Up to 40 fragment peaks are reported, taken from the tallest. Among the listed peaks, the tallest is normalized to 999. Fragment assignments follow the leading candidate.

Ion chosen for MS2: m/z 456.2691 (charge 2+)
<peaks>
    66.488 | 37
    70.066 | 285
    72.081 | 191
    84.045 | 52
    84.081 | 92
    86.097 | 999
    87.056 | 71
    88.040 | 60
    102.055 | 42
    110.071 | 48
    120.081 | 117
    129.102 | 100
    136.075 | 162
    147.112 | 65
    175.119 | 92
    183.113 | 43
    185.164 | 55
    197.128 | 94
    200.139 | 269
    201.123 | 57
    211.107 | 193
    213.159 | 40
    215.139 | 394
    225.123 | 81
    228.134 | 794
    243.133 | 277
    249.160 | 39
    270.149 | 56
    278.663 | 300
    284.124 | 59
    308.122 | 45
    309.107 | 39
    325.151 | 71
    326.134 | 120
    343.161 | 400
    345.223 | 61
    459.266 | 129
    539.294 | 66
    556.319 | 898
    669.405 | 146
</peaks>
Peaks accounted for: 86.097 [imm L/I], 556.319 [y5], 215.139 [a2], 278.663 [y5²⁺], 70.066 [imm P], 243.133 [b2], 669.405 [y6], 459.266 [y4], 175.119 [y1], 225.123 [b2-H2O], 87.056 [imm N], 539.294 [y5-NH3], 345.223 [y3], 270.149 [y5-NH3²⁺], 84.045 [imm E-H2O], 102.055 [a1]
Likeliest peptide: ELLPNGLR (99%)
Modified residues: none | Formula: C40H70N12O12 | Theoretical neutral mass: 910.5236 Da | Organism: Mus musculus

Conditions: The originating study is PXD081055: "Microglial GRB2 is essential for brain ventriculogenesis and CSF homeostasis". The sample was obtained from Mus musculus. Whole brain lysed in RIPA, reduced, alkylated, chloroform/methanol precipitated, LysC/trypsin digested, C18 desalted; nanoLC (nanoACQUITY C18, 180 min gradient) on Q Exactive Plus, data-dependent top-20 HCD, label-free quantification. The sample: material: whole brain; genotype: microglia-specific Grb2 knockout (Cx3cr1-Cre Grb2 fl/fl); health: hydrocephalus. Peptides were generated by digestion with trypsin. Note that the data were acquired on Q Exactive Plus with HCD fragmentation.